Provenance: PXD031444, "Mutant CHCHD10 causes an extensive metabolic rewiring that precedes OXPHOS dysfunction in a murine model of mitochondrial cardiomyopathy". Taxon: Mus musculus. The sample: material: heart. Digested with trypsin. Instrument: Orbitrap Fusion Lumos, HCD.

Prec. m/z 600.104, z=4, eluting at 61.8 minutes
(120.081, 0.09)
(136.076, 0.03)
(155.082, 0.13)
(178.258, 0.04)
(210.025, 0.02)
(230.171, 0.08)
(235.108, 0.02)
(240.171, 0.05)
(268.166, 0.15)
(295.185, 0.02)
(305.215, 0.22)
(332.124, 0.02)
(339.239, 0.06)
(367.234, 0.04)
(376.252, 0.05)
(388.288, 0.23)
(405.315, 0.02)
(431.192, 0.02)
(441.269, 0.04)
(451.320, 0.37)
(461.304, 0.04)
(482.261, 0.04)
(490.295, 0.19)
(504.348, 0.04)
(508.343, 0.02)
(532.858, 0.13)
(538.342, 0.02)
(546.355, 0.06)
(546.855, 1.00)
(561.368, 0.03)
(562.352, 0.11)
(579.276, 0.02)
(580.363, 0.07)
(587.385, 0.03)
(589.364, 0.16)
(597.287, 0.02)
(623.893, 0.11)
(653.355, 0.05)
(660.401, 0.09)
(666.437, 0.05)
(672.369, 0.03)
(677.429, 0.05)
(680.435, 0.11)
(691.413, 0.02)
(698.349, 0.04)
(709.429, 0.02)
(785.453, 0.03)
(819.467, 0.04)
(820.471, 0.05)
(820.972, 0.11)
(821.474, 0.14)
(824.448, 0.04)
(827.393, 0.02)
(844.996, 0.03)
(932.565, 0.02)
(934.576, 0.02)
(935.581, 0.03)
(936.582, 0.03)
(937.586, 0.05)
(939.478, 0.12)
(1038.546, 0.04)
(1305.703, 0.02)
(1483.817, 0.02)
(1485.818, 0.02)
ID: [TMTpro]-ANVAK[TMTpro]PGLVDDFE[Dehydrated]K[TMTpro] (50%) / [TMTpro]-ANVAK[TMTpro]PGLVDD[Dehydrated]FEK[TMTpro] (20%)
Precursor neutral mass: 2396.387 Da
Assignments under the best match: imm. F 120.08, internal-PG 155.08, internal-PGL 268.17, cleaved tag 305.22, internal-PGLV 367.23, b1 376.25, y1 451.32, internal-PGLVD 482.26, b2 490.30, internal-AK[TMTpro] 504.35, b5-NH3++ 538.34, b5++ 546.86, a3 561.37, y2 562.35, internal-K[TMTpro]PG 587.39, b3 589.36, internal-PGLVDD 597.29, b7++ 623.89, y9++ 653.36, b4 660.40, b8++ 680.44, y3-H2O 691.41, y4 824.45, b11++ 845.00, y5 939.48, y6 1038.55, y9 1305.70